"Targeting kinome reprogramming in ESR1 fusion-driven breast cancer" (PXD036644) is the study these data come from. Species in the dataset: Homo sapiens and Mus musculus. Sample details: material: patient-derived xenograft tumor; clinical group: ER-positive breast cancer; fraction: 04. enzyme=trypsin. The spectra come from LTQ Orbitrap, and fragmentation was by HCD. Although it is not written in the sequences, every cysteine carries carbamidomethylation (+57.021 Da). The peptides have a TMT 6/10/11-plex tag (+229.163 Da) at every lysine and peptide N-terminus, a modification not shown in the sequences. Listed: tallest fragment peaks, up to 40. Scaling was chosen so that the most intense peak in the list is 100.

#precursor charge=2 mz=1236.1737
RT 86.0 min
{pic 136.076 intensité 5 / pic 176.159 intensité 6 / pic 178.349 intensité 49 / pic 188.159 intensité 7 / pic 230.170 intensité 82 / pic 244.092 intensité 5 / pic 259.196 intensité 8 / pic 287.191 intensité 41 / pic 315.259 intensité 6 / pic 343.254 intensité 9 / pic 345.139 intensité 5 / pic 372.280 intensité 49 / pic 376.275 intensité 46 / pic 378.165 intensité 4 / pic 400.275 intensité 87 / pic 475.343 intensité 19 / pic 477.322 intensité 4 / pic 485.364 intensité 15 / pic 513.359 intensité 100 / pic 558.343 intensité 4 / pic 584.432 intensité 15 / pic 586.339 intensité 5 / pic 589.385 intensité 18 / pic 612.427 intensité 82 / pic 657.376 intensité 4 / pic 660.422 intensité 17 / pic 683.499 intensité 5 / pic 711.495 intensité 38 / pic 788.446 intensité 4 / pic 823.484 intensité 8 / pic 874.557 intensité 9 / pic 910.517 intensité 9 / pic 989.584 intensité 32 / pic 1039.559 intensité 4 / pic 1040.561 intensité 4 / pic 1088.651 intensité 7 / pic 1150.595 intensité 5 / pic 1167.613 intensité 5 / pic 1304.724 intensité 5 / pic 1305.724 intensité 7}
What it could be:
1. GIIVVYDVTDQESYANVK | 99%
Mods: only the fixed ones; Monoisotopic mass: 2470.3361 Da; Mass error: -1.3 ppm; Bonds covered: 16 of 17; Precursor neutral mass: 2470.333 Da; Termini: one end was not made by the enzyme
Assigned peaks: immonium Y 136.076 | intact tag 230.170 | int DQ 244.092 | a1 259.196 | b1 287.191 | int TDQ 345.139 | a2 372.280 | y1 376.275 | int VYD 378.165 | b2 400.275 | y2 475.343 | a3 485.364 | b3 513.359 | a4 584.432 | y3 589.385 | b4 612.427 | y4 660.422 | a5 683.499 | b5 711.495 | y5 823.484 | b6 874.557 | y6 910.517 | b7 989.584 | y7 1039.559 | y7 13C 1040.561 | b8 1088.651 | y8-NH3 1150.595 | y8 1167.613 | b10 1304.724 | b10 13C 1305.724